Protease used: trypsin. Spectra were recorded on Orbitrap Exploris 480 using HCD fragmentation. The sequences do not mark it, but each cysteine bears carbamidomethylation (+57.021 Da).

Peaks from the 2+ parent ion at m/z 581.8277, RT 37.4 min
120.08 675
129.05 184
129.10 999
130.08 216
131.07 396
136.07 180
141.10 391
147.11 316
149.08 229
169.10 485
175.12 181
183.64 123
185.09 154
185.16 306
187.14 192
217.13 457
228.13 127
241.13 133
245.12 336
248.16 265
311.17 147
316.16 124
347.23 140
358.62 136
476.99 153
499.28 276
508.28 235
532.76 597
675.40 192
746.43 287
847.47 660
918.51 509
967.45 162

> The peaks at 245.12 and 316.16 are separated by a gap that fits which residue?
The interval measures 71.04 and matches alanine (A), residue mass 71.04.

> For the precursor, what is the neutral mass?
Using (m/z − 1.00728) × 2, the mass is 1161.641 Da.

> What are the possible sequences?
FPATATVQVTK [near certain]

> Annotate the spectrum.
{"y1": 147.11, "y2": 248.16, "y3": 347.23, "y6": 675.40, "y7": 746.43, "y8": 847.47, "y9": 918.51, "y10^2": 508.28, "b2": 245.12, "b3": 316.16, "y1-H2O": 129.10, "y1-NH3": 130.08, "y10-H2O^2": 499.28, "a2": 217.13, "internal-PA-CO": 141.10, "internal-PA": 169.10, "internal-VQ": 228.13, "imm(F)": 120.08}

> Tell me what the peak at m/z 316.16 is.
The ion b3 accounts for m/z 316.16: the first 3 residues (FPA), charge 1+.

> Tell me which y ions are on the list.
y1, y2, y3, y6, y7, y8, y9 and y10.